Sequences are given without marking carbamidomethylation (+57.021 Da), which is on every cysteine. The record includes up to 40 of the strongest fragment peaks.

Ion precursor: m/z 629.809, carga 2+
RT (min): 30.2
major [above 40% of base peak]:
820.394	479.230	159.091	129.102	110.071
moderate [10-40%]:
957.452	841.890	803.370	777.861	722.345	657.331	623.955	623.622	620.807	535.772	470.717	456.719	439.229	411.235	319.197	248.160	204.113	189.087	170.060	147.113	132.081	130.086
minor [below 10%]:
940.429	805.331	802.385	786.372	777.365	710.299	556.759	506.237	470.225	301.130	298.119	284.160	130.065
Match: STIHYNSHATK
Match probability: 99%
Mods: none
Elemental formula: C54H83N17O18
Matched intensity: 72%
Bonds covered: 8 of 10
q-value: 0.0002
Precursor neutral mass: 1257.603 Da
Peptide ends: one end was not made by the enzyme
Order not fixed by the main ion series: S1-T2, N6-S7
Assignments: y1 = 147.113; y2 = 248.160; y3 = 319.197; y6 = 657.331; y7 = 820.394; y8 = 957.452; y8^2 = 479.230; y9^2 = 535.772; b2 = 189.087; b4 = 439.229; b7 = 803.370; b8 = 940.429; b8^2 = 470.717; b9^2 = 506.237; b10^2 = 556.759; y1-H2O = 129.102; y1-NH3 = 130.086; y7-H2O = 802.385; y8-H2O^2 = 470.225; b3-H2O = 284.160; a4 = 411.235; prec-H2O^2 = 620.807; internal HY = 301.130; imm. H = 110.071

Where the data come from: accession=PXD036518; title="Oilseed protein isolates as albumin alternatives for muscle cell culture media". Conditions of this sample: organism: Glycine max; material: soybean protein isolate; extract: alkaline extraction, acid precipitation, soluble at pH 7.2, ultrafiltration 3 kDa. Digestion protease: trypsin. Instrument: Orbitrap Exploris 480 (fragmentation by HCD).